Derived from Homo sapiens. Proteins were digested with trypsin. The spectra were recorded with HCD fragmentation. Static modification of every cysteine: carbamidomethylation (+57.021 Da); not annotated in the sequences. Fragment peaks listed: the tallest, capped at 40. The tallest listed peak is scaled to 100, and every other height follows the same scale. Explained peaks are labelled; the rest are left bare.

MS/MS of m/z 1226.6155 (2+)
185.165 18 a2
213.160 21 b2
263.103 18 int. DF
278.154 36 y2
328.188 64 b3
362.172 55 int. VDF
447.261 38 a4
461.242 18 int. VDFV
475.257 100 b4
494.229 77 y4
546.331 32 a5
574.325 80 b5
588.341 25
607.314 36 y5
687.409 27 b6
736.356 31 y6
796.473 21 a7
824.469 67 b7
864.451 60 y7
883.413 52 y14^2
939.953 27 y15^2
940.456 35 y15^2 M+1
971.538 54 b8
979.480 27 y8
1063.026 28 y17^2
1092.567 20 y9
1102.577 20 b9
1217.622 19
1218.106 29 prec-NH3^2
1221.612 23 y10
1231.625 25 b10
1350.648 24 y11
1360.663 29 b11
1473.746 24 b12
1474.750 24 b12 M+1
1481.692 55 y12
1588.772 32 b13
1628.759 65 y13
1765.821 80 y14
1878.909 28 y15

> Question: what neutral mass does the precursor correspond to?
Multiplying (m/z − 1.00728) by 2 gives a neutral mass of 2451.216 Da.

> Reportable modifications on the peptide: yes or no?
No, none to report.

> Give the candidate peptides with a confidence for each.
LVDFVIHFMEEIDKEISEMK 99%

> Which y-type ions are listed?
y2, y4, y5, y6, y7, y8, y9, y10, y11, y12, y13, y14, y15 and y17.

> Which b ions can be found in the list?
b2, b3, b4, b5, b6, b7, b8, b9, b10, b11, b12 and b13.

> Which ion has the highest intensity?
The peak at m/z 475.257 comes from b4, that is, the first 4 residues (LVDF), charge 1+.

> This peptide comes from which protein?
Actin-related protein 2/3 complex subunit 4 (ARPC4, P59998), residues 131 to 150.